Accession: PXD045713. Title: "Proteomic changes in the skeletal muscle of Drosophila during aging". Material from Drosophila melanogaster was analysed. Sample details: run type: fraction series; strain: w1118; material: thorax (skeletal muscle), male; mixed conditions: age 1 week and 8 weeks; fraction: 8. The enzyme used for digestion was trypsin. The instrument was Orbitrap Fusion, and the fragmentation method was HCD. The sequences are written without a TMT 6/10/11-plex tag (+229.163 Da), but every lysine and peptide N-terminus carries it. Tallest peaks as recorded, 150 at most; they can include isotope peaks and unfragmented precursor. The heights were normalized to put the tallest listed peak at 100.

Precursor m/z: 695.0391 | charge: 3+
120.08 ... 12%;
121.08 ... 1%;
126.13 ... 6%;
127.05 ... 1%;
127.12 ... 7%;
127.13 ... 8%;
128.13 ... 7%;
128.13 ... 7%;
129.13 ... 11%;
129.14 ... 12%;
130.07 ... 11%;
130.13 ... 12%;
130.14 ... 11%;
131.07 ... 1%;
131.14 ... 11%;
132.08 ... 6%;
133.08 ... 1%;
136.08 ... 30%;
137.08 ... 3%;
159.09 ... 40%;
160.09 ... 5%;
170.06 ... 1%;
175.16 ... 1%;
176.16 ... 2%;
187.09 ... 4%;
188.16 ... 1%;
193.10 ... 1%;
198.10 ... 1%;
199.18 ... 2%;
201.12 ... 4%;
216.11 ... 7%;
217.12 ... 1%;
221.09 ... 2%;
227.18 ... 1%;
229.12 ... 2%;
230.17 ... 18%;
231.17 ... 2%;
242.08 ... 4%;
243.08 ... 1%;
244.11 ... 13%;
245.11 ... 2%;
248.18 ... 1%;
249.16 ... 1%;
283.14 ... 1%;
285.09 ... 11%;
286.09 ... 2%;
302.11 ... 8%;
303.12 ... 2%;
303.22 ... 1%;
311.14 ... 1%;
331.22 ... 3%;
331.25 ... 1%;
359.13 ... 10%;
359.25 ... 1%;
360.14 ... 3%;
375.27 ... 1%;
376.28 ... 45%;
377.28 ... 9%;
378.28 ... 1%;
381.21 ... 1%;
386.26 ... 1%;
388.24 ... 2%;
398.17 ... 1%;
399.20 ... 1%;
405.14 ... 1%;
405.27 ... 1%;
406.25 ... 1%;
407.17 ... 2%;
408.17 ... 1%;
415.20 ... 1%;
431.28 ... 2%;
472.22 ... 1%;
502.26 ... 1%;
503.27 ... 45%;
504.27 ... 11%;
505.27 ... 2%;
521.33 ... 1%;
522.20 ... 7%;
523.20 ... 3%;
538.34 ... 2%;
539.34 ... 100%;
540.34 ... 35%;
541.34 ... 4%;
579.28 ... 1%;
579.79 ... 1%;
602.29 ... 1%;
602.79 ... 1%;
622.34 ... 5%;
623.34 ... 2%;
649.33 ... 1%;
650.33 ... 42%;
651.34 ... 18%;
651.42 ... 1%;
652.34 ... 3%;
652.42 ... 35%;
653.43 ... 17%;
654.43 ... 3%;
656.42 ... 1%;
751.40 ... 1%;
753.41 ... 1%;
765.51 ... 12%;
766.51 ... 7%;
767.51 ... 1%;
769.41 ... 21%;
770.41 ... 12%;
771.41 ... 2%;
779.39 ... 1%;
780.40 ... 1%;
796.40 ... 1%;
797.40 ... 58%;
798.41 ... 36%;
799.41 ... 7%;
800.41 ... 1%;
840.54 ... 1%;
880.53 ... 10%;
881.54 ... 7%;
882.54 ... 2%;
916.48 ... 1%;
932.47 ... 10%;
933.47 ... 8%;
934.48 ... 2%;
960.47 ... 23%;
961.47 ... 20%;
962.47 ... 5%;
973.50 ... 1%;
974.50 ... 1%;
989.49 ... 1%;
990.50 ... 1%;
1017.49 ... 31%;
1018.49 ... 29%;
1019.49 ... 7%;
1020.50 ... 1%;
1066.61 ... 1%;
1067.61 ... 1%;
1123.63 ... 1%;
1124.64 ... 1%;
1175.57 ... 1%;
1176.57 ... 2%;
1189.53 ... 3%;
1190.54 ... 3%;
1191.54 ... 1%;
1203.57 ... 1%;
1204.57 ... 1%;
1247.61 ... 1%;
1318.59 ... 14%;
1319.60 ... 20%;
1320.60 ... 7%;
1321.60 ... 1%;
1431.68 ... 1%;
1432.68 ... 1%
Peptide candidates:
- TGDFFYGWDLLYK 99%
Elemental formula: C97[13C]8H145N17[15N]2O25
Calculated monoisotopic mass: 2082.0868 Da
Error: +4.2 ppm
Share of listed intensity explained: 93%
Bond coverage: 12 of 12
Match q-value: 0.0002
Taxon: Drosophila melanogaster
Neutral mass: 2082.095 Da
Interpreted peaks:
376.28: y1 +K
539.34: y2 +Y
652.42: y3 +L
765.51: y4 +L
880.53: y5 +D
1066.61: y6 +W
1123.63: y7 +G
331.22: b1 +T
388.24: b2 +G
503.27: b3 +D
650.33: b4 +F
797.40: b5 +F
960.47: b6 +Y
1017.49: b7 +G
1203.57: b8 +W
1318.59: b9 +D
1431.68: b10 +L
359.25: y1-NH3
521.33: y2-H2O
779.39: b5-H2O
303.22: a1
622.34: a4
769.41: a5
932.47: a6
989.49: a7
1175.57: a8
193.10: YG-CO internal
199.18: LL-CO internal
201.12: DL-CO internal
216.11: GW-CO internal
221.09: YG internal
227.18: LL internal
229.12: DL internal
244.11: GW internal
283.14: FY-CO internal
302.11: WD internal
311.14: FY internal
359.13: GWD internal
407.17: YGW internal
415.20: WDL internal
472.22: GWDL internal
522.20: YGWD internal
120.08: immonium F
136.08: immonium Y
159.09: immonium W
230.17: tag ion
126.13: reporter
127.12: reporter
127.13: reporter
128.13: reporter
128.13: reporter
129.13: reporter
129.14: reporter
130.13: reporter
130.14: reporter
131.14: reporter
121.08: immonium F M+1
137.08: immonium Y M+1
160.09: immonium W M+1
217.12: GW-CO internal M+1
231.17: tag ion M+1
245.11: GW internal M+1
303.12: WD internal M+1
360.14: GWD internal M+1
377.28: y1 M+1
378.28: y1 M+2
408.17: YGW internal M+1
504.27: b3 M+1
505.27: b3 M+2
523.20: YGWD internal M+1
540.34: y2 M+1
541.34: y2 M+2
623.34: a4 M+1
651.34: b4 M+1
652.34: b4 M+2
653.43: y3 M+1
654.43: y3 M+2
766.51: y4 M+1
767.51: y4 M+2
770.41: a5 M+1
771.41: a5 M+2
780.40: b5-H2O M+1
798.41: b5 M+1
799.41: b5 M+2
800.41: b5 M+3
881.54: y5 M+1
882.54: y5 M+2
933.47: a6 M+1
934.48: a6 M+2
961.47: b6 M+1
962.47: b6 M+2
990.50: a7 M+1
1018.49: b7 M+1
1019.49: b7 M+2
1020.50: b7 M+3
1067.61: y6 M+1
1124.64: y7 M+1
1176.57: a8 M+1
1204.57: b8 M+1
1319.60: b9 M+1
1320.60: b9 M+2
1321.60: b9 M+3